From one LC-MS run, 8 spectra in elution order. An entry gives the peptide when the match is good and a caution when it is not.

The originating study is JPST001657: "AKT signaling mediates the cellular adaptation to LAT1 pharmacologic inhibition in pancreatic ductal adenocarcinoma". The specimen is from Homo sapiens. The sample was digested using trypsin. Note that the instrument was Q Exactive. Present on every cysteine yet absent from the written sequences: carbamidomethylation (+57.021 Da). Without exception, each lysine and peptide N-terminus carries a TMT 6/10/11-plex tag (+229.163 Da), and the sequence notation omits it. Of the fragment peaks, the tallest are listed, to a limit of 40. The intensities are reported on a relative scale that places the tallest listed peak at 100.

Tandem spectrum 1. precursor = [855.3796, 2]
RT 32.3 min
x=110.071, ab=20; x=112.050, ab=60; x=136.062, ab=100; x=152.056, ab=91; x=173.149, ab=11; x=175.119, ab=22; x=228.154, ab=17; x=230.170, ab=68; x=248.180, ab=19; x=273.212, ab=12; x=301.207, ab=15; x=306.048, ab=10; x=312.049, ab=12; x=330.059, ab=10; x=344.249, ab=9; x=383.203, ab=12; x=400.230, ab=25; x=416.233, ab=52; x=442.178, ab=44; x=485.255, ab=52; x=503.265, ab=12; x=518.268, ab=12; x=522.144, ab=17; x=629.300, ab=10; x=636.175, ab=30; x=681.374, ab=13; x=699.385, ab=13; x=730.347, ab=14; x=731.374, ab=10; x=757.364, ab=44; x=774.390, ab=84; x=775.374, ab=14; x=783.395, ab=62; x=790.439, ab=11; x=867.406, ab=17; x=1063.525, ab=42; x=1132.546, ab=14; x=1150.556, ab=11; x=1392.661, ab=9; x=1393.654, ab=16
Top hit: ADS(ph)PVHM(ox)EQQSR
Match confidence: 60%
Alternative assignments: ADSPVHM(ox)EQQS(ph)R [35%]
Localization is not certain.
Annotation (best match): 110.071 Imm-H, 175.119 y(1), 230.170 intact tag, 273.212 a(1), 301.207 b(1), 416.233 b(2), 485.255 b(3)-H3PO4, 518.268 y(4), 629.300 y(5)-H2O, 681.374 b(5)-H3PO4, 730.347 y(6)-CH4SO, 867.406 y(7)-CH4SO, 1063.525 y(9)-CH4SO

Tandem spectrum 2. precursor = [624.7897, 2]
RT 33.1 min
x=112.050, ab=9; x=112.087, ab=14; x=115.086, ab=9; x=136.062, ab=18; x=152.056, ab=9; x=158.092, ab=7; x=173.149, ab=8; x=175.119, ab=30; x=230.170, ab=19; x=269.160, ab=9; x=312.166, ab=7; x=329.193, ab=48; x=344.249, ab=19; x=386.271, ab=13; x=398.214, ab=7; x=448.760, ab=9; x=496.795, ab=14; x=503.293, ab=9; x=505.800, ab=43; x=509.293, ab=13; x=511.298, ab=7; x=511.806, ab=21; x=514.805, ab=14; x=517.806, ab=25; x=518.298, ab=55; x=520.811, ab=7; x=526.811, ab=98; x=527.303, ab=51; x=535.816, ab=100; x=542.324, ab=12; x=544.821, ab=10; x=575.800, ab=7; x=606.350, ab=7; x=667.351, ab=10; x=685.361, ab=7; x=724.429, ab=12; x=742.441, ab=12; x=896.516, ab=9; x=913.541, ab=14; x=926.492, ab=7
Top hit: RSS(ph)LS(ph)PGR
Match confidence: 65%
Alternative assignments: RS(ph)SLS(ph)PGR [30%]
Localization is not certain.
Annotation (best match): 112.087 Imm-R-NH3, 158.092 y(1)-NH3, 175.119 y(1), 230.170 intact tag, 312.166 y(3)-NH3, 329.193 y(3), 386.271 b(1), 398.214 y(4)-H3PO4, 511.298 y(5)-H3PO4, 542.324 b(3)-H3PO4, 575.800 prec-H3PO4++

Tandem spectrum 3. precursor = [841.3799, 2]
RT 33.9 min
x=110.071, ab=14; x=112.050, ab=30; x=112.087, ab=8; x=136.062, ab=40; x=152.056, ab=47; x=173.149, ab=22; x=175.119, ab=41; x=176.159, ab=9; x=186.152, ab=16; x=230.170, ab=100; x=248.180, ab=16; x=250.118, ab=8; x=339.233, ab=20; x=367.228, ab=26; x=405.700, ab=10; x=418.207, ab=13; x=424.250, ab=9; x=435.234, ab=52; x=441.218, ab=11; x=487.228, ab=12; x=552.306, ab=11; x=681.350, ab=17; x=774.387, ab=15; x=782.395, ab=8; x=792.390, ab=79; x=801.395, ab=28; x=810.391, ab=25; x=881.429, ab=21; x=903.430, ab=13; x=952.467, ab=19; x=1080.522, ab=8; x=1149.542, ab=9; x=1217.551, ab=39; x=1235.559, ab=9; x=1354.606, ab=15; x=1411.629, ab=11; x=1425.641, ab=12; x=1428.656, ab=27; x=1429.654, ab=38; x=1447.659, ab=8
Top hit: HGQEEAAQS(ph)PYR
Match confidence: 99%
Annotation: 110.071 Imm-H, 112.087 Imm-R-NH3, 175.119 y(1), 230.170 intact tag, 339.233 a(1), 367.228 b(1), 418.207 y(3)-NH3, 424.250 b(2), 435.234 y(3), 441.218 b(6)++, 552.306 b(3), 681.350 b(4), 774.387 y(7)-H3PO4, 782.395 a(5), 792.390 prec-H3PO4++, 810.391 b(5), 881.429 b(6), 903.430 y(8)-H3PO4, 952.467 b(7), 1080.522 b(8), 1149.542 b(9)-H3PO4, 1217.551 y(11)-H3PO4

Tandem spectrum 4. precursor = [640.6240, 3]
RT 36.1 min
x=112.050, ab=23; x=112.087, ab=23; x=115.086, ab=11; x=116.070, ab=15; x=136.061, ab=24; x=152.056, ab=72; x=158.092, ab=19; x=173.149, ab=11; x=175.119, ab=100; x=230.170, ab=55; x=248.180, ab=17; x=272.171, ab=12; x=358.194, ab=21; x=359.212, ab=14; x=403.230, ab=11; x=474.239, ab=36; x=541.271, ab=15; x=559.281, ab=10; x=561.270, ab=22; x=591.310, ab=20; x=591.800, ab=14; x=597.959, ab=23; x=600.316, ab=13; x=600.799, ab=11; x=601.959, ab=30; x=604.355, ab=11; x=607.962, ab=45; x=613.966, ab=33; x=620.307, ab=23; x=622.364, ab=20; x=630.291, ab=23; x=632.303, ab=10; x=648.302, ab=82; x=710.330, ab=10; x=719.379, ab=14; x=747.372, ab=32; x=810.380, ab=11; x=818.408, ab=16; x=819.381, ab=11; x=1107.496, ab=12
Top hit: EDSSVASSDRSS(ph)VER
Match confidence: 70%
Alternative assignments: EDSSVASSDRS(ph)SVER [30%]
Localization is not certain.
Annotation (best match): 112.087 Imm-R-NH3, 158.092 y(1)-NH3, 175.119 y(1), 230.170 intact tag, 358.194 y(6)-H3PO4++, 359.212 b(1), 403.230 y(3), 474.239 b(2), 559.281 y(5)-H3PO4, 561.270 b(3), 607.962 prec-H3PO4+++, 620.307 a(4), 630.291 b(4)-H2O, 632.303 b(10)++, 648.302 b(4), 710.330 b(12)-H3PO4++, 719.379 a(5), 747.372 b(5), 818.408 b(6), 1107.496 b(9)

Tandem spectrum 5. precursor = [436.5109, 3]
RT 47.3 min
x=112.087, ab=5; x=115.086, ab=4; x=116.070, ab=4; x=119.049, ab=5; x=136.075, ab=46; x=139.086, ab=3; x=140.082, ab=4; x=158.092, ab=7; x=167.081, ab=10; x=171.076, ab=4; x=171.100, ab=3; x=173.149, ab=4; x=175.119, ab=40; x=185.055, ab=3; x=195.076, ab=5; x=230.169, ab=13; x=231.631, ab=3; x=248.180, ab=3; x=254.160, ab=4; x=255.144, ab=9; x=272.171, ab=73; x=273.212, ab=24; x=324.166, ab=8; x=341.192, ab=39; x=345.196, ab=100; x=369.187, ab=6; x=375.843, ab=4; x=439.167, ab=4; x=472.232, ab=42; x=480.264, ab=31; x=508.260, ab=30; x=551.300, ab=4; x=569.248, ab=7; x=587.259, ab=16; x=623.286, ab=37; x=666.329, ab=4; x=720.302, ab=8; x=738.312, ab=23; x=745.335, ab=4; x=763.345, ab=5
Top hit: DYDDMS(ph)PR
Match confidence: 98%
Annotation: 112.087 Imm-R-NH3, 136.075 Imm-Y, 158.092 y(1)-NH3, 171.100 y(3)-H3PO4++, 175.119 y(1), 230.169 intact tag, 254.160 y(2)-H2O, 255.144 y(2)-NH3, 272.171 y(2), 341.192 y(3)-H3PO4, 345.196 b(1), 439.167 y(3), 472.232 y(4)-H3PO4, 480.264 a(2), 508.260 b(2), 587.259 y(5)-H3PO4, 623.286 b(3), 720.302 b(4)-H2O, 738.312 b(4)

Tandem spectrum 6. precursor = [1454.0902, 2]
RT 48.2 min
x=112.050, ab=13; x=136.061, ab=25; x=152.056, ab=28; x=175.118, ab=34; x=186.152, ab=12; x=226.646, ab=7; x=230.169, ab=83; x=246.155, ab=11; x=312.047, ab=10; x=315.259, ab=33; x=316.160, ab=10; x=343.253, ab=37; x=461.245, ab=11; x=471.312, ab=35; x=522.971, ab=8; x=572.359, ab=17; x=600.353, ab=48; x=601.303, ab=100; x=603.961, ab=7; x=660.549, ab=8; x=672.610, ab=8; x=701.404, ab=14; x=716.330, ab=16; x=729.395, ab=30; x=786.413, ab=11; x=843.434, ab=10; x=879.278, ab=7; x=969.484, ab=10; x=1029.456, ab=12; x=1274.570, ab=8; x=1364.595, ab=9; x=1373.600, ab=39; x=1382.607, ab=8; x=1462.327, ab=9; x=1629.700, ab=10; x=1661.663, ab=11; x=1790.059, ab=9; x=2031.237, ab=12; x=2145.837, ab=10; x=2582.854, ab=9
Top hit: LQEEGGGS(ph)DEEETGSPSEDGM(ox)QSAR
Match confidence: 50%
Alternative assignments: LQEEGGGSDEEETGS(ph)PSEDGM(ox)QSAR [15%]; LQEEGGGSDEEETGSPS(ph)EDGM(ox)QSAR [10%]; LQEEGGGSDEEET(ph)GSPSEDGM(ox)QSAR [10%]
Localization is not certain.
Annotation (best match): 175.118 y(1), 230.169 intact tag, 246.155 y(2), 315.259 a(1), 316.160 y(3)-NH3, 343.253 b(1), 461.245 y(4), 471.312 b(2), 572.359 a(3), 600.353 b(3), 601.303 y(6)-CH4SO, 701.404 a(4), 716.330 y(7)-CH4SO, 729.395 b(4), 786.413 b(5), 843.434 b(6), 969.484 b(8)-H3PO4, 1029.456 y(10)-CH4SO, 1629.700 b(14)-H3PO4

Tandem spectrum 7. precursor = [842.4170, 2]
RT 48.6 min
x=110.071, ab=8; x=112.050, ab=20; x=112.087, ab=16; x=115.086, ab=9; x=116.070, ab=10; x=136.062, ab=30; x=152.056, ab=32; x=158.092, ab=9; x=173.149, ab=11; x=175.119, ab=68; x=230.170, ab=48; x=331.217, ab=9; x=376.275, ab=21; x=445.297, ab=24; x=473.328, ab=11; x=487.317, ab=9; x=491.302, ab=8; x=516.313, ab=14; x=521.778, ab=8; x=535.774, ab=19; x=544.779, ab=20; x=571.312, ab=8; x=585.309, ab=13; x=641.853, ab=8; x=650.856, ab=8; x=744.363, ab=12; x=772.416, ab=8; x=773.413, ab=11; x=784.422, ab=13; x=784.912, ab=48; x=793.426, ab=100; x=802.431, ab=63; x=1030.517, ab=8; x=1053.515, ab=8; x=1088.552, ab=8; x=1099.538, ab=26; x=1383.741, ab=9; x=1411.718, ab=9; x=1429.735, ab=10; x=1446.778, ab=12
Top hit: TRS(ph)QEQEVLER
Match confidence: 99%
Annotation: 112.087 Imm-R-NH3, 158.092 y(1)-NH3, 175.119 y(1), 230.170 intact tag, 331.217 b(1), 487.317 b(2), 516.313 y(4), 535.774 b(7)-H3PO4++, 585.309 b(8)-H3PO4++, 641.853 b(9)-H3PO4++, 773.413 y(6), 793.426 prec-H3PO4++, 1030.517 y(8), 1099.538 y(9)-H3PO4

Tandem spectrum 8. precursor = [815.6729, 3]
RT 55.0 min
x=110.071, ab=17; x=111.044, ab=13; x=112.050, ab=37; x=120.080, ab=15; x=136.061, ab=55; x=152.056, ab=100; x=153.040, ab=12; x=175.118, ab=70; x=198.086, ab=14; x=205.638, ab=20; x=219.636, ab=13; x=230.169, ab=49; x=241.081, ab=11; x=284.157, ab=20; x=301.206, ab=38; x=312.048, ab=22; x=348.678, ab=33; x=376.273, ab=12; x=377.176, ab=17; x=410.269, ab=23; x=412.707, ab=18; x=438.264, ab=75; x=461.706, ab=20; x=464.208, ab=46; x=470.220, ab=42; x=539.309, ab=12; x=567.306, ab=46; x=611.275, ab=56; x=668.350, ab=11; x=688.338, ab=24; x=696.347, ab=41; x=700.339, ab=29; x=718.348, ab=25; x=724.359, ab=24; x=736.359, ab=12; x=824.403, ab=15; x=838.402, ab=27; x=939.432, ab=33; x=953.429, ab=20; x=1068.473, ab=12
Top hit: AHEEQDEES(ph)QDNLFSSDR
Match confidence: 99%
Annotation: 110.071 Imm-H, 120.080 Imm-F, 175.118 y(1), 219.636 b(2)++, 230.169 intact tag, 284.157 b(3)++, 301.206 b(1), 348.678 b(4)++, 377.176 y(3), 410.269 a(2), 412.707 b(5)++, 438.264 b(2), 461.706 b(6)-NH3++, 464.208 y(4), 470.220 b(6)++, 539.309 a(3), 567.306 b(3), 611.275 y(5), 668.350 a(4), 696.347 b(4), 724.359 y(6), 824.403 b(5), 838.402 y(7), 939.432 b(6), 953.429 y(8), 1068.473 b(7)